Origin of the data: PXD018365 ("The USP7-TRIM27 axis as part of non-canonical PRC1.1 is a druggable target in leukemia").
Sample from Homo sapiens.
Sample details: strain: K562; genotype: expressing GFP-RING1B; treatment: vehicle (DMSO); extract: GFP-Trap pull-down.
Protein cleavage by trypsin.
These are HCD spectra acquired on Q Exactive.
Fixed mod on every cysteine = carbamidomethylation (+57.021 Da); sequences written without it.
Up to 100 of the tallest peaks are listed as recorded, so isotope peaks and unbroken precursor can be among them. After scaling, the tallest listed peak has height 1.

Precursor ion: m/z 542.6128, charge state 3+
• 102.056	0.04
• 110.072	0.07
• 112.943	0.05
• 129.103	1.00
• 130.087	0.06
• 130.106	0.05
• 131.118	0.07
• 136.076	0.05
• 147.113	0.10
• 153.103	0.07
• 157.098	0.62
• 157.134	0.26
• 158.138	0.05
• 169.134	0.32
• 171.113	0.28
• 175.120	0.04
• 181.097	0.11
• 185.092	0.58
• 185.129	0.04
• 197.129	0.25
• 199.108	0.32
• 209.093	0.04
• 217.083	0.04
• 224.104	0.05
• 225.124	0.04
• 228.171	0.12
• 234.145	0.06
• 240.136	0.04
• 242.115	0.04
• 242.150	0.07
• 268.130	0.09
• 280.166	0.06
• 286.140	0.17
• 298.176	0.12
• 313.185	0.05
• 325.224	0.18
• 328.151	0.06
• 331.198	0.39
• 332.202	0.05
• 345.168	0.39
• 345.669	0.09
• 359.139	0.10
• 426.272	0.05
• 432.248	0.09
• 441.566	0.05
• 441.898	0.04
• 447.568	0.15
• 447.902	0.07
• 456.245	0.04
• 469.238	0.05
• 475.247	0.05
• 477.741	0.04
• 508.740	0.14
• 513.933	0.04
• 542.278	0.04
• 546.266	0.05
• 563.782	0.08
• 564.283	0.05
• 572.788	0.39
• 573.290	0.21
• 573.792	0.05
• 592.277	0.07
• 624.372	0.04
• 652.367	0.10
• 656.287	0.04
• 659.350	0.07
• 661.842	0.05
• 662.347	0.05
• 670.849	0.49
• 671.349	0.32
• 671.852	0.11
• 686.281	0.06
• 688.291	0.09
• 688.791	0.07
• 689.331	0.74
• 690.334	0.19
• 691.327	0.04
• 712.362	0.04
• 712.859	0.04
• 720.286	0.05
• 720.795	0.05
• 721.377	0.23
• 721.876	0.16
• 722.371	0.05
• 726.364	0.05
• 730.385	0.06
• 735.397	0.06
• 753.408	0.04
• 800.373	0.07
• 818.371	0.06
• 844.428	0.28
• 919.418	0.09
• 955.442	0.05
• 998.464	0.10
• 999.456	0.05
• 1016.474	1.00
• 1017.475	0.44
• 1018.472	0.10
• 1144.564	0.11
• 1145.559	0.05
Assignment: SPTPVKPTEPCTPSK
Assignment confidence: almost certain, 99%
Not ruled out: none in contention
Modifications: only the fixed ones
Theoretical neutral mass: 1624.8131 Da
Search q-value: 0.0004
Protein match: BCL-6 corepressor-like protein 1 (BCORL1, Q5H9F3)
Taxon: Homo sapiens
Neutral mass: 1624.817 Da
Ions assigned: 129.103 y1-H2O, 1016.474 y9, 689.331 y6, 157.098 a2, 185.092 b2, 670.849 y12++, 1017.475 y9 isotope, 572.788 y10++, 345.168 y6++, 331.198 y3, 671.349 y12++ isotope, 199.108 int PT, 169.134 int PV-CO, 171.113 int PT-CO, 197.129 int PV, 721.377 y13++, 573.290 y10++ isotope, 690.334 y6 isotope, 325.224 int PVK, 286.140 b3, 721.876 y13++ isotope, 447.568 y12+++, 508.740 y9++, 228.171 int VK, 298.176 int TPV, 181.097 int PT-H2O, 671.852 y12++ 2nd isotope, 1144.564 y10, 147.113 y1, 359.139 int PCT, 652.367 int PVKPTE, 1018.472 y9 2nd isotope, 998.464 y9-H2O, 432.248 y4, 268.130 b3-H2O, 919.418 y8, 345.669 y6++ isotope, 563.782 y10-H2O++, 447.902 y12+++ isotope, 592.277 y5, 818.371 y7, 130.087 y1-NH3, 234.145 y2, 280.166 int TPV-H2O, 328.151 int PTE, 686.281 int PTEPCT, 573.792 y10++ 2nd isotope, 426.272 int TPVK, 722.371 y13++ 2nd isotope, 130.106 y1-H2O isotope, 313.185 y3-H2O, 564.283 y10-H2O++ isotope, 332.202 y3 isotope, 1145.559 y10 isotope, 662.347 y12-H2O++ isotope, 661.842 y12-H2O++, 712.362 y13-H2O++, 456.245 int KPTE, 102.056 E immonium, 712.859 y13-H2O++ isotope